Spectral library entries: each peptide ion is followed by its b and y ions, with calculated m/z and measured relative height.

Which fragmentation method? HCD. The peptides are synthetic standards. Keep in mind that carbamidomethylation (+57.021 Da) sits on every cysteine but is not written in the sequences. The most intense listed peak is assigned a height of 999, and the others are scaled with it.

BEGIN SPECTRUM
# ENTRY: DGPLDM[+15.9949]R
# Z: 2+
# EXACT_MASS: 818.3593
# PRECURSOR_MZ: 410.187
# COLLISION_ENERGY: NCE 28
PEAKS
'173.056','61' (b2)
'175.119','28' (y1)
'270.108','94' (b3)
'275.636','8' (y4²⁺)
'322.154','288' (y2)
'324.163','999' (y5²⁺)
'352.673','112' (y6²⁺)
'383.193','11' (b4)
'437.181','417' (y3)
'498.219','5' (b5)
'550.265','333' (y4)
'647.318','129' (y5)
'704.340','10' (y6)
END SPECTRUM

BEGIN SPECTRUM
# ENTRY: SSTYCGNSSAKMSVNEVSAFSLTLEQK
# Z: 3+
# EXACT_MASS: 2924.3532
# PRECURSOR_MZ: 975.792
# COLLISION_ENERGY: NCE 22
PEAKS
'275.171','66' (y2)
'276.119','56' (b3)
'404.214','100' (y3)
'517.298','103' (y4)
'618.346','199' (y5)
'731.430','78' (y6)
'818.462','266' (y7)
'852.354','349' (b16²⁺)
'901.888','186' (b17²⁺)
'945.404','103' (b18²⁺)
'965.530','564' (y8)
'991.517','62' (y18²⁺)
'1036.567','264' (y9)
'1078.549','74' (y20²⁺)
'1123.599','999' (y10)
'1135.570','78' (y21²⁺)
'1164.081','139' (y22²⁺)
'1222.668','273' (y11)
'1244.096','187' (y23²⁺)
'1326.102','136' (b25²⁺)
'1351.710','139' (y12)
'1460.615','90' (b14)
'1465.753','119' (y13)
END SPECTRUM

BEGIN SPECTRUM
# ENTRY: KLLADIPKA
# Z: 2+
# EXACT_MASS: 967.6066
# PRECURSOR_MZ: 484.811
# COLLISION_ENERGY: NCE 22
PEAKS
'218.150','139' (y2)
'242.186','282' (b2)
'315.203','761' (y3)
'355.270','172' (b3)
'364.221','9' (y7²⁺)
'376.239','45' (b7²⁺)
'420.763','27' (y8²⁺)
'426.307','100' (b4)
'428.287','621' (y4)
'440.287','352' (b8²⁺)
'541.334','639' (b5)
'543.314','117' (y5)
'614.351','292' (y6)
'654.419','999' (b6)
'727.435','866' (y7)
'751.471','203' (b7)
'840.519','718' (y8)
END SPECTRUM

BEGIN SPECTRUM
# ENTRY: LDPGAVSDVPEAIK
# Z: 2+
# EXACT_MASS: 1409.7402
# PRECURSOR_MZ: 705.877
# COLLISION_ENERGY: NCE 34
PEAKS
'147.113','148' (y1)
'229.118','72' (b2)
'260.197','96' (y2)
'326.171','10' (b3)
'331.234','176' (y3)
'454.230','99' (b5)
'460.277','33' (y4)
'553.298','63' (b6)
'557.329','999' (y5)
'591.822','538' (y12²⁺)
'656.398','370' (y6)
'771.425','216' (y7)
'854.425','10' (b9)
'858.457','982' (y8)
'957.525','425' (y9)
'1028.562','195' (y10)
'1085.584','409' (y11)
'1182.636','109' (y12)
END SPECTRUM

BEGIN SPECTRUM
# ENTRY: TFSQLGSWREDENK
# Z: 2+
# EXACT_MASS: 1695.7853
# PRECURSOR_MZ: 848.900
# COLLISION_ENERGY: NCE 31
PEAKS
'147.113','194' (y1)
'249.123','616' (b2)
'261.156','409' (y2)
'336.155','134' (b3)
'390.198','188' (y3)
'464.214','195' (b4)
'505.225','90' (y4)
'532.270','48' (b9²⁺)
'560.755','24' (y9²⁺)
'577.298','113' (b5)
'617.297','90' (y10²⁺)
'634.268','14' (y5)
'681.326','156' (y11²⁺)
'721.352','17' (b7)
'724.842','774' (y12²⁺)
'775.847','16' (b13²⁺)
'790.369','142' (y6)
'798.376','143' (y13²⁺)
'976.448','142' (y7)
'1063.480','228' (y8)
'1120.502','999' (y9)
'1192.575','62' (b10)
'1233.586','435' (y10)
'1307.601','241' (b11)
'1361.644','72' (y11)
'1436.644','198' (b12)
'1448.676','252' (y12)
'1550.687','67' (b13)
END SPECTRUM

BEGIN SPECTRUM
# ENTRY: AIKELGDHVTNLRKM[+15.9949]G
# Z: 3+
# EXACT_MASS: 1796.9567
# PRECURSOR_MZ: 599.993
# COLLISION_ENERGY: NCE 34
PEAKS
'185.128','228' (b2)
'351.170','90' (y3)
'432.732','398' (b8²⁺)
'442.266','208' (b4)
'507.271','77' (y4)
'536.290','337' (y9²⁺)
'620.355','134' (y5)
'622.314','261' (y11²⁺)
'678.856','548' (y12²⁺)
'727.398','142' (b7)
'743.378','707' (y13²⁺)
'807.425','999' (y14²⁺)
'835.445','932' (y7)
'864.457','178' (b8)
'934.514','280' (y8)
'1071.573','98' (y9)
END SPECTRUM

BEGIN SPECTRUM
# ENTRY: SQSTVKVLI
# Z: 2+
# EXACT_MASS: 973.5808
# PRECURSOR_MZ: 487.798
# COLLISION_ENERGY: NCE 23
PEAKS
'132.102','284' (y1)
'216.098','893' (b2)
'245.186','153' (y2)
'303.130','100' (b3)
'316.174','7' (b6²⁺)
'344.254','10' (y3)
'365.708','42' (b7²⁺)
'380.252','4' (y7²⁺)
'404.178','15' (b4)
'422.250','112' (b8²⁺)
'444.282','33' (y8²⁺)
'472.349','95' (y4)
'503.246','44' (b5)
'571.418','88' (y5)
'631.341','34' (b6)
'672.465','164' (y6)
'730.409','331' (b7)
'759.497','999' (y7)
'843.493','350' (b8)
END SPECTRUM

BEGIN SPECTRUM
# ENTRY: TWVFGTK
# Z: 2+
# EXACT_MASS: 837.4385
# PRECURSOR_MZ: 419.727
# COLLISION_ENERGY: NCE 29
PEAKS
'147.113','106' (y1)
'248.160','52' (y2)
'288.134','400' (b2)
'305.182','161' (y3)
'369.203','57' (y6²⁺)
'387.203','61' (b3)
'452.250','318' (y4)
'551.319','999' (y5)
'737.398','146' (y6)
END SPECTRUM

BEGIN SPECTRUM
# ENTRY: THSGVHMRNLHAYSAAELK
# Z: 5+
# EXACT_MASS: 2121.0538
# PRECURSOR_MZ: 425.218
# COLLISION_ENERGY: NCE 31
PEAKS
'147.113','762' (y1)
'230.642','81' (y4²⁺)
'239.114','862' (b2)
'260.197','802' (y2)
'266.160','19' (y5²⁺)
'310.151','19' (b6²⁺)
'326.146','85' (b3)
'378.526','23' (b10³⁺)
'389.239','231' (y3)
'424.212','999' (b11³⁺)
'447.891','506' (b12³⁺)
'460.277','670' (y4)
'482.236','62' (b5)
'502.246','175' (b13³⁺)
'510.743','162' (b9²⁺)
'531.256','76' (b14³⁺)
'551.798','49' (y10²⁺)
'554.935','22' (b15³⁺)
'567.285','579' (b10²⁺)
'618.346','226' (y6)
'635.815','392' (b11²⁺)
'671.333','189' (b12²⁺)
'1133.563','54' (b10)
END SPECTRUM

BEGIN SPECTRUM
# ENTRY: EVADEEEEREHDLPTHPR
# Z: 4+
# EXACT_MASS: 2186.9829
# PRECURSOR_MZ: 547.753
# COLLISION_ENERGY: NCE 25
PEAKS
'229.118','79' (b2)
'272.172','52' (y2)
'304.169','65' (y5²⁺)
'360.711','59' (y6²⁺)
'409.231','15' (y3)
'419.886','13' (y10³⁺)
'505.915','24' (y12³⁺)
'548.929','134' (y13³⁺)
'591.943','222' (y14³⁺)
'607.331','103' (y5)
'630.286','450' (y15³⁺)
'653.965','999' (y16³⁺)
'677.281','48' (b11²⁺)
'686.987','29' (y17³⁺)
'693.847','16' (y11²⁺)
'734.795','22' (b12²⁺)
END SPECTRUM

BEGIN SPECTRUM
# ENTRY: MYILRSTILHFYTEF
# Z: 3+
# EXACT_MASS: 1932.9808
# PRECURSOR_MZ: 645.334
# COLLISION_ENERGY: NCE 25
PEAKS
'166.086','973' (y1)
'295.111','110' (b2)
'396.177','33' (y3)
'408.195','33' (b3)
'614.847','332' (b10²⁺)
'688.381','302' (b11²⁺)
'707.362','46' (y11²⁺)
'763.904','90' (y12²⁺)
'764.412','35' (b6)
'769.913','252' (b12²⁺)
'820.437','632' (b13²⁺)
'820.446','632' (y13²⁺)
'884.958','999' (b14²⁺)
'901.977','175' (y14²⁺)
'956.451','29' (y7)
'978.544','43' (b8)
'1091.628','130' (b9)
'1228.687','40' (b10)
END SPECTRUM